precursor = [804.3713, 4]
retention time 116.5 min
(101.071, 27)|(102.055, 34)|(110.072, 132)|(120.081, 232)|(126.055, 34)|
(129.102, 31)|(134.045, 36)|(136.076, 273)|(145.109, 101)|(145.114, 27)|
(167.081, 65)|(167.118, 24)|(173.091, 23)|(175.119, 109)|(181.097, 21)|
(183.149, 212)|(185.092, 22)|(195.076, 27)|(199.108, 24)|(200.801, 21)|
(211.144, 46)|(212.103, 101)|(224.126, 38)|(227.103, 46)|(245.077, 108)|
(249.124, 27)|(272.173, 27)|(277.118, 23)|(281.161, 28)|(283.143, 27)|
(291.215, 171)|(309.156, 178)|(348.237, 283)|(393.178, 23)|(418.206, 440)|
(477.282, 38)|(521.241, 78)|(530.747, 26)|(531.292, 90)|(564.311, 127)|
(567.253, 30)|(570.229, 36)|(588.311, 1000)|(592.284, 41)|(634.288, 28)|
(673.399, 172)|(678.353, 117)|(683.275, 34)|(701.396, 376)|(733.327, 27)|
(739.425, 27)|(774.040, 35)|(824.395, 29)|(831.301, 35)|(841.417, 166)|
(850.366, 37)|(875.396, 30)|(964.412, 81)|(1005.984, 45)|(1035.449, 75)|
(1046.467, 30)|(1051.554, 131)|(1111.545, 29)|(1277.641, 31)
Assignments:
b5: 588.311
b3: 418.206
b6: 701.396
y2: 348.237
Imm-Y: 136.076
int IP-CO: 183.149
int PPN: 309.156
a6: 673.399
y1: 291.215
y6: 841.417
y8: 1051.554
y4: 564.311
y5: 678.353
int ED: 245.077
tag ion: 145.109
int PN: 212.103
b4: 531.292
int PE: 227.103
int IP: 211.144
y3: 477.282
Imm-E: 102.055
y10: 1277.641
y6-NH3: 824.395
int PE-CO: 199.108
Peptide: [+144.1021]-TGDLGIPPNPEDRS[+79.9663]PS[+79.9663]PEPIYNSEGK[+144.1021]
Confidence: fairly high
Lower-ranked matches: none in contention
Mods: an iTRAQ 4-plex tag on the N-terminus, phosphorylation on S14, phosphorylation on S16 and an iTRAQ 4-plex tag on K26
Elemental formula: C127[13C]6H210N34[15N]2O52P2
Mass error: +1.5 ppm
Share of listed intensity explained: 71%
Backbone bonds with an ion: 12 of 25
Species: Mus musculus
Measured neutral mass: 3213.456 Da

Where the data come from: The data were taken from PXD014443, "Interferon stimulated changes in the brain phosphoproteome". In terms of species, the sample is from Mus musculus. The sample: material: primary astrocytes; extract: singly phosphorylated peptides; fraction: 2. The digesting enzyme was trypsin. The spectra were recorded on Q Exactive.